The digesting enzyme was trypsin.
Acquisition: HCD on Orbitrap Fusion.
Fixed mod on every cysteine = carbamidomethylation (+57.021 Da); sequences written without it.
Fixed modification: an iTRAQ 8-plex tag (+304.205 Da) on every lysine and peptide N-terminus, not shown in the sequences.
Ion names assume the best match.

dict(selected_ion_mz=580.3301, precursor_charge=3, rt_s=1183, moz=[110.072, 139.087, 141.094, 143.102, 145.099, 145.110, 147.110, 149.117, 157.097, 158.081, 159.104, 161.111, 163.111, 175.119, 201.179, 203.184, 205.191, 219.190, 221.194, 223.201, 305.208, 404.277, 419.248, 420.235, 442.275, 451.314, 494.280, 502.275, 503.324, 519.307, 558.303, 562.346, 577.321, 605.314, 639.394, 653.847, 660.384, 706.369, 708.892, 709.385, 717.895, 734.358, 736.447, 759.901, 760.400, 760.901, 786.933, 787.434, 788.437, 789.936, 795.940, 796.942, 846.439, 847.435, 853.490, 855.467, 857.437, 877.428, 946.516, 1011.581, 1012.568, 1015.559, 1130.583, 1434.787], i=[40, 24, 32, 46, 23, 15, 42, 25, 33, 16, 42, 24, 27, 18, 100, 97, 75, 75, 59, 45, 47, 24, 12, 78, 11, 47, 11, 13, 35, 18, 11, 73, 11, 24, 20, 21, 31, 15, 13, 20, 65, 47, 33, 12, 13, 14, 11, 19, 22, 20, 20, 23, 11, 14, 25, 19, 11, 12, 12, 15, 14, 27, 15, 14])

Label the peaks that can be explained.
| m/z | ion |
|---|---|
| 451.314 | y(1) |
| 639.394 | y(3) |
| 736.447 | y(4) |
| 503.324 | y(6)++ |
| 660.384 | y(9)++ |
| 420.235 | b(1) |
| 605.314 | b(3) |
| 734.358 | b(4) |
| 847.435 | b(5) |
| 502.275 | b(6)++ |
| 577.321 | a(3) |

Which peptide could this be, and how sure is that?
N[Deamidated]GQEIRPSTK
P(correct): 99%
Alternatives: none

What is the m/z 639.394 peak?
m/z 639.394: y(3), the last 3 residues (STK), charge 1+.

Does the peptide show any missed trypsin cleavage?
Count: 0.

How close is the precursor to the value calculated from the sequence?
Error in ppm: -8.6 (calculated m/z 580.3351).

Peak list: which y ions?
y1, y3, y4, y6 and y9.